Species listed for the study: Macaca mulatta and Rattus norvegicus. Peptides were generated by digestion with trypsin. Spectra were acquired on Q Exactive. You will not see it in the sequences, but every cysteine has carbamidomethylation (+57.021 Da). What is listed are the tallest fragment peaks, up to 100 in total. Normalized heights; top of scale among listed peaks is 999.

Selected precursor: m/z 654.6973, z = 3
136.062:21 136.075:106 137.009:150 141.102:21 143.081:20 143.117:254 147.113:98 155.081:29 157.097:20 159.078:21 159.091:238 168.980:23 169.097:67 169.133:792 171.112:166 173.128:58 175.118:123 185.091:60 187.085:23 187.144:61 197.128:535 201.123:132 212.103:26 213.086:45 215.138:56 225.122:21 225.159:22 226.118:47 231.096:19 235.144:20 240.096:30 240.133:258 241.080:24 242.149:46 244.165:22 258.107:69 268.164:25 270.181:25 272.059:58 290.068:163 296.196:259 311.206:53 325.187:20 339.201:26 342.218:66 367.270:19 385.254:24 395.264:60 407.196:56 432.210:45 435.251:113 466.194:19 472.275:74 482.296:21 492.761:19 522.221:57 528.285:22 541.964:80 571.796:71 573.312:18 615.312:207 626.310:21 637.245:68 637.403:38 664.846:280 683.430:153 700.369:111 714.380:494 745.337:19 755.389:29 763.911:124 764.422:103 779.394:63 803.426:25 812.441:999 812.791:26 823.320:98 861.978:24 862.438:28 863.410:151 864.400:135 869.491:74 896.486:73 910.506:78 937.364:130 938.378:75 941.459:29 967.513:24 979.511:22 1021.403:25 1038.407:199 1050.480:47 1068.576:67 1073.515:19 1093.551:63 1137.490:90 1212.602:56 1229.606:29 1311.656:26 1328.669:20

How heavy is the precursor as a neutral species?
In daltons, 1961.070, from (m/z − 1.00728) × 3.

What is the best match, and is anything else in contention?
AAPVPVVVSSADADAARPLR
Confidence: 99%
Alternative assignments: -

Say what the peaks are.
812.44: y16++
714.38: y14++
664.85: y13++
296.20: internal VPV
240.13: b3+
615.31: y12++
683.43: y6+
763.91: y15++
175.12: y1+
435.25: y8++
910.51: y18++
869.49: y8+
571.80: y11++
258.11: internal ADA
342.22: y6++
395.26: internal VPVV
1212.60: y12-NH3+
311.21: a4+
1229.61: y12+
339.20: b4+
1311.66: y13-NH3+
268.16: internal APV
385.25: y3+
861.98: y17++
528.29: y10++
482.30: internal PVVVS
143.08: b2+
492.76: y9++

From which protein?
non-specific serine/threonine protein kinase (LMTK3, F6ZF93, Macaca mulatta), residues 1337 to 1356.

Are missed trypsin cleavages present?
None.

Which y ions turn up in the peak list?
y1, y3, y6, y8, y9, y10, y11, y12, y13, y14, y15, y16, y17 and y18.

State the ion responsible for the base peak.
The ion at m/z 812.441 is y16++, corresponding to the last 16 residues (PVVVSSADADAARPLR), charge 2+.